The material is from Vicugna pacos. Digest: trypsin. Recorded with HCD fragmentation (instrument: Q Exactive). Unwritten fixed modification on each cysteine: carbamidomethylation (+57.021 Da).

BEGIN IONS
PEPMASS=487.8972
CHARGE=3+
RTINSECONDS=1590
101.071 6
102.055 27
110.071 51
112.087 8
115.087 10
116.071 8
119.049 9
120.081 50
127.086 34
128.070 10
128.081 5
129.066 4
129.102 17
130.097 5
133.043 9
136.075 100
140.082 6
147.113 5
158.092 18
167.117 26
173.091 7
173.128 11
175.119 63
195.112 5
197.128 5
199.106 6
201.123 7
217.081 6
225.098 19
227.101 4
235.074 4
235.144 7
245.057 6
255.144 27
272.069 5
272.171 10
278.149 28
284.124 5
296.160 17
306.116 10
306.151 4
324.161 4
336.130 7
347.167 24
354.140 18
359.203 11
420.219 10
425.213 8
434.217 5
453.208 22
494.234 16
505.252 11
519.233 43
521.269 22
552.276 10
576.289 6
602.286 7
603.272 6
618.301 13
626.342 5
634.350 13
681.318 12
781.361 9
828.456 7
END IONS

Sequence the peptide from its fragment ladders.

The precursor, m/z 487.8972 with charge state 3+, has neutral mass 1460.670 Da.

Reading from the C-terminal end, the y series starts at water plus a proton (19.018):
y1 175.119: +156.101 = R
y2 272.171: +97.052 = P
y3 359.203: +87.032 = S
y4 519.233: +160.030 = C(+57.02)
y5 618.301: +99.068 = V
y6 781.361: +163.060 = Y
Remainder from the last y ion to MH+: 680.32 = a gap that this step does not resolve

b series from the N-terminal end, starting value H+ (1.007):
b2 225.098: +224.091 = perhaps H + S (order unknown)
b3 354.140: +129.042 = E
b4 453.208: +99.068 = V
b5 552.276: +99.068 = V
b6 681.318: +129.042 = E

Partial sequence: [gap 224.091]EVVEYVCSPR.

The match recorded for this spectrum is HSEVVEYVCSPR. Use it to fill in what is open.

Gap 224.091 -> HS (224.091)
Peptide mass: 1460.672 Da (calculated).

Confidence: 0.99
Matched peaks: 175.119 (y1), 272.171 (y2), 359.203 (y3), 519.233 (y4), 618.301 (y5), 781.361 (y6), 225.098 (b2), 354.140 (b3), 453.208 (b4), 552.276 (b5), 681.318 (b6), 158.092 (y1-17), 255.144 (y2-17), 336.130 (b3-18), 425.213 (a4), 217.081 (int SE), 102.055 (Imm-E), 110.071 (Imm-H), 112.087 (Imm-R-17), 133.043 (Imm-C(cam)), 136.075 (Imm-Y)